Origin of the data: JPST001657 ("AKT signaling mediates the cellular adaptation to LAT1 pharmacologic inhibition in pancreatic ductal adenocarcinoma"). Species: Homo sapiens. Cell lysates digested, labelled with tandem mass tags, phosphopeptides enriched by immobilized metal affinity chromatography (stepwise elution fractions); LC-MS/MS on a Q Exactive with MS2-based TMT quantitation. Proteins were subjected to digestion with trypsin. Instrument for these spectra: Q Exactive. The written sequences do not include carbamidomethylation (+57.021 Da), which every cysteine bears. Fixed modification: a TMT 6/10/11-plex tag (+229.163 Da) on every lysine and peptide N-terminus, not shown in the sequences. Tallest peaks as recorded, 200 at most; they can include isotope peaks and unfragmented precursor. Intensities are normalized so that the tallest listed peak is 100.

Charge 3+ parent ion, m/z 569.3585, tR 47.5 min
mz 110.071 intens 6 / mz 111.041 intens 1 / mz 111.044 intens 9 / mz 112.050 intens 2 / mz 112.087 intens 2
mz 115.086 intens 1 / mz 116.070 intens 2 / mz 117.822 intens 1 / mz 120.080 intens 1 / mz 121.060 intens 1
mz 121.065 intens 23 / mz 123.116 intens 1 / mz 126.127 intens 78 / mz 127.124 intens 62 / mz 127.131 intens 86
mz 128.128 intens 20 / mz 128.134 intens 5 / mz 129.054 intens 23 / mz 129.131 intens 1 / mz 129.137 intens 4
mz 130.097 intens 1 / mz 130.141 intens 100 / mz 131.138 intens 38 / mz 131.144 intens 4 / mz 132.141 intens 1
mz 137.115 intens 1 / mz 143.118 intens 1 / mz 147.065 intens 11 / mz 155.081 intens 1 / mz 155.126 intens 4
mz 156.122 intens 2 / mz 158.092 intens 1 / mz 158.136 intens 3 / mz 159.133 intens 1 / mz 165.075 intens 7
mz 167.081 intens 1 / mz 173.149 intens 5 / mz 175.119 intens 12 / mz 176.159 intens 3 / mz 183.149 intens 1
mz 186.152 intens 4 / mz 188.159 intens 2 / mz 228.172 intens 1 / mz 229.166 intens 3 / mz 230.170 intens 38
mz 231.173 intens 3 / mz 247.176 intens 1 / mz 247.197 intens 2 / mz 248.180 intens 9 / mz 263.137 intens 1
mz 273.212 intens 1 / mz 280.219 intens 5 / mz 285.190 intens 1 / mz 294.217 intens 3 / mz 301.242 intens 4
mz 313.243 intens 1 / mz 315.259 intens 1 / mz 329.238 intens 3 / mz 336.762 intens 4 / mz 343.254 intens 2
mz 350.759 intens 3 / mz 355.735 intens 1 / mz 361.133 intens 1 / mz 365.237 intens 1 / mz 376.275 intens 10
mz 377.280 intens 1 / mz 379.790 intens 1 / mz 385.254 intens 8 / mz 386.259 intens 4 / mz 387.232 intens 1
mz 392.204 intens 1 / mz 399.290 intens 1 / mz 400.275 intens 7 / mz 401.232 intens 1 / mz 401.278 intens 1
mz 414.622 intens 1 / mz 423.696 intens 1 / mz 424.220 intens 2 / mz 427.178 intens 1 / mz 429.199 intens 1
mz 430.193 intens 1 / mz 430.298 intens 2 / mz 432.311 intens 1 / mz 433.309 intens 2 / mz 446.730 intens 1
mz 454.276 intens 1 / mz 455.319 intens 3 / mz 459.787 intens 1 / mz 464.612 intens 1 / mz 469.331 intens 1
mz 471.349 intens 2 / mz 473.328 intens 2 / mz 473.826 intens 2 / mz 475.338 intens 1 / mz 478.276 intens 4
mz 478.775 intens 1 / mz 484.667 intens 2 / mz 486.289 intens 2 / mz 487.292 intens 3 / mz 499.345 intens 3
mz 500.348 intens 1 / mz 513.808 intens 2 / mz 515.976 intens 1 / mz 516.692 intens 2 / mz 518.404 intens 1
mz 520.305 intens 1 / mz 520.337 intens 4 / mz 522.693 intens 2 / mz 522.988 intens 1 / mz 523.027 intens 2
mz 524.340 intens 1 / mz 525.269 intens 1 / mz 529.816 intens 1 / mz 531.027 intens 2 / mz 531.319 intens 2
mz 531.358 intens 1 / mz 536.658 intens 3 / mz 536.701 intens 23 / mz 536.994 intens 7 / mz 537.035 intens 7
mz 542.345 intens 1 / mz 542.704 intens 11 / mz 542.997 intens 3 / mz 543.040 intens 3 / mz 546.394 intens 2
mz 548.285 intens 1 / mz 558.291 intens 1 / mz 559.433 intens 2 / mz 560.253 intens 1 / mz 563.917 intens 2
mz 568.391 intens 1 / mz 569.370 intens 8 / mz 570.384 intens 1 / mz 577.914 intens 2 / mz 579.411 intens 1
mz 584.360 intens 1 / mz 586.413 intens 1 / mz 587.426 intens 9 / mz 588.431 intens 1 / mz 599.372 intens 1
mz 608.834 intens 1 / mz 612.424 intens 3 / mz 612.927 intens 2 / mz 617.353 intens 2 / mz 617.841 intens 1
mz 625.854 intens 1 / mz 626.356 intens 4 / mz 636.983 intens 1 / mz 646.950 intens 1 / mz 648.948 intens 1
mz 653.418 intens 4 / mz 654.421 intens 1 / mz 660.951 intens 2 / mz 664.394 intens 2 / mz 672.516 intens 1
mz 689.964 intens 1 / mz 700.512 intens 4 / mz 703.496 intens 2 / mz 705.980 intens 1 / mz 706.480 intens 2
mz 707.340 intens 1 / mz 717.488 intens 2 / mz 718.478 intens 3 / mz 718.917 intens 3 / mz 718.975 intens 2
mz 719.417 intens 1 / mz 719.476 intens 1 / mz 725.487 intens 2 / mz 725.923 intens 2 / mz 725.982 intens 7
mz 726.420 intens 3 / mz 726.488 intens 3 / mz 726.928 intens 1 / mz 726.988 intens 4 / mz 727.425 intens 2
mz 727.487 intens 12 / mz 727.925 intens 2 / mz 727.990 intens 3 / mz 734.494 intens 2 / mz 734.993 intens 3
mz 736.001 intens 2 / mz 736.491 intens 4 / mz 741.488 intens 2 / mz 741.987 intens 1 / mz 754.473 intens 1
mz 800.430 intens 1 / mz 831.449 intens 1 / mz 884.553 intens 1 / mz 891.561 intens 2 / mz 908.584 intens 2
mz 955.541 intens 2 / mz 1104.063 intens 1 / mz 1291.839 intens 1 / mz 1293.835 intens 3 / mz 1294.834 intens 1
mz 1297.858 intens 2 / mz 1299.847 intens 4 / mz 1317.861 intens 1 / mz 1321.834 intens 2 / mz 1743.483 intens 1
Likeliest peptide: KIPKS[Phospho]PLR [good]
Monoisotopic mass: 1705.0624 Da | Share of listed intensity explained: 56% | Observed mass: 1705.054 Da
Marked peaks: R-17 immonium at 112.09, tag reporter at 126.13, tag reporter at 127.12, tag reporter at 127.13, tag reporter at 128.13, tag reporter at 128.13, tag reporter at 129.13, tag reporter at 129.14, tag reporter at 130.14, tag reporter at 131.14, tag reporter at 131.14, tag reporter isotope at 132.14, y1-17 at 158.09, y1 at 175.12, tag ion at 230.17, tag ion isotope at 231.17, b1^2+ at 294.22, b2^2+ at 350.76, y3 at 385.25, y3 isotope at 386.26, y4-98 at 454.28, precursor-98^3+ at 536.70, precursor-98^3+ isotope at 537.04, a1 at 559.43, b4^2+ at 577.91, b1 at 587.43, b1 isotope at 588.43, b5-98^2+ at 612.42, b5-98^2+ isotope at 612.93, b6-98^2+ at 660.95, a2 at 672.52, b2 at 700.51, b7-98^2+ at 717.49, y6-98 at 908.58